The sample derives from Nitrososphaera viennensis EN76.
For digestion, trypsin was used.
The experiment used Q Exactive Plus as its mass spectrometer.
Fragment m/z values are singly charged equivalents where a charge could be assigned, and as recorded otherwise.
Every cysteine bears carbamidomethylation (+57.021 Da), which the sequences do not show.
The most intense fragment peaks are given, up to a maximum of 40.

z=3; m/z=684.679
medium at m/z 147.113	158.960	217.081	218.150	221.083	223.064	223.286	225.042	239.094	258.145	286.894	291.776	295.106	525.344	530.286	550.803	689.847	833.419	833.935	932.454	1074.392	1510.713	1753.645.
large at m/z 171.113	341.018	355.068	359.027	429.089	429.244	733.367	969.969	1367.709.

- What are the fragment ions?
  147.113 y(1) +K
218.150 y(2) +A
429.244 y(4) +PN
530.286 y(5) +T
550.803 y(10)²⁺
689.847 y(12)²⁺ +YD
733.367 y(13)²⁺ +S
833.419 y(15)²⁺ +SL
969.969 y(18)²⁺ +GSE
171.113 b(2) +IG
258.145 b(3) +S
932.454 y(17)-H2O²⁺

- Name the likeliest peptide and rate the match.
  IGSESLSYDSDRLVTPNAK - 0.99

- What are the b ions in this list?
  b2 and b3.

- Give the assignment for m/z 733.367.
  mz=733.367; ion=y(13)²⁺; description=the last 13 residues (SYDSDRLVTPNAK), charge 2+

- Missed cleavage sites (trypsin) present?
  Cleavage did not occur after R12; the total is 1.

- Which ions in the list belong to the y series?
  y1, y2, y4, y5, y10, y12, y13, y15 and y18.